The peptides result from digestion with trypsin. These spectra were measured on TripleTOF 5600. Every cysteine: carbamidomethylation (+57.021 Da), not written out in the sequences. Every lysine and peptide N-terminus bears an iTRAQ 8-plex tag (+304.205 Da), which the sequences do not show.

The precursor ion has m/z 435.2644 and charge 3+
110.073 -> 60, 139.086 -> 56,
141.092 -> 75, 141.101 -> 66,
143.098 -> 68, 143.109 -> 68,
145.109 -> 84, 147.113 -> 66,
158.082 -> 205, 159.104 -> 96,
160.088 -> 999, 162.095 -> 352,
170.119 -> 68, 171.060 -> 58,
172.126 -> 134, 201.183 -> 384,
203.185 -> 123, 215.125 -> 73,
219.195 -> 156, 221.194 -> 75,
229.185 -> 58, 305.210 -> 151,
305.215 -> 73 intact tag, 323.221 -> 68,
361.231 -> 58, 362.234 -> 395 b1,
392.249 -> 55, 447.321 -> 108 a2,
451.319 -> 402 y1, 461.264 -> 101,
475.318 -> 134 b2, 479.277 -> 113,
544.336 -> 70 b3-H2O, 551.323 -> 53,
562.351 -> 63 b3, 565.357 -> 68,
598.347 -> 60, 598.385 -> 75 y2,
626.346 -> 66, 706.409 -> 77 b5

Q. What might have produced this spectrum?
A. GLSSGFK
Posterior probability: 0.99
Alternative assignments: none

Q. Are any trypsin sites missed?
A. None.

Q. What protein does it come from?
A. Probable E3 ubiquitin-protein ligase IRF2BPL (Irf2bpl, Q8K3X4), residues 431 to 437.